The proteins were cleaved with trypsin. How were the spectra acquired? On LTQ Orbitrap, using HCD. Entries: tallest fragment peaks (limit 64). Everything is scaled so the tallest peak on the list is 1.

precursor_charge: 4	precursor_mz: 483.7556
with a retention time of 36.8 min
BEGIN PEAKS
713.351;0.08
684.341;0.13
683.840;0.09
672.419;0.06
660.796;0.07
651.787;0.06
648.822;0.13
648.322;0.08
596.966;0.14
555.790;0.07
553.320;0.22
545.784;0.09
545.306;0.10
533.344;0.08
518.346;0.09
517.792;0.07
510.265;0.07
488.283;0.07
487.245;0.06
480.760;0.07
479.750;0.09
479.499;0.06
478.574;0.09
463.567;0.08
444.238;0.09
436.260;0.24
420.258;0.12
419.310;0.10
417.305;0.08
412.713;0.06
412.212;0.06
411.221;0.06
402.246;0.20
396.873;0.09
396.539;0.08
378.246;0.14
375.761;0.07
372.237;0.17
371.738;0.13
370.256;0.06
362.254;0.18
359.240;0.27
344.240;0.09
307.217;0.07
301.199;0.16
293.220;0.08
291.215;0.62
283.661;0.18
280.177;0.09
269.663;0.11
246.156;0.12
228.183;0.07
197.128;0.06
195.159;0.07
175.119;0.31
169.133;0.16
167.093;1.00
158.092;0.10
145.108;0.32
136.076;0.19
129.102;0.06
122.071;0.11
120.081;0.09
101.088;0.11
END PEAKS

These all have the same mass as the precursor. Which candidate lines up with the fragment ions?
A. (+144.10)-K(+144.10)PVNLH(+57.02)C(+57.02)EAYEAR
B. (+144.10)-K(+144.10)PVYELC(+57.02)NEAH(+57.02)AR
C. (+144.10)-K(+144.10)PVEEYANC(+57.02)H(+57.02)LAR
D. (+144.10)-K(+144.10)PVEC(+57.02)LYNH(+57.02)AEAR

(+144.10)-K(+144.10)PVEEYANC(+57.02)H(+57.02)LAR, labeled C. The counts of b and y ions that match are 4 for A, 4 for B, 10 for C and 5 for D.

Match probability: 0.90
Assignments: 136.076 imm(Y), 145.108 whole tag, 158.092 y1-NH3, 175.119 y1, 246.156 y2, 307.217 b3++, 359.240 y3, 371.738 b4++, 417.305 b1, 436.260 b5++, 479.499 precursor-NH3++++, 479.750 precursor-NH3++++ 13C, 517.792 b6++, 553.320 y4, 713.351 y5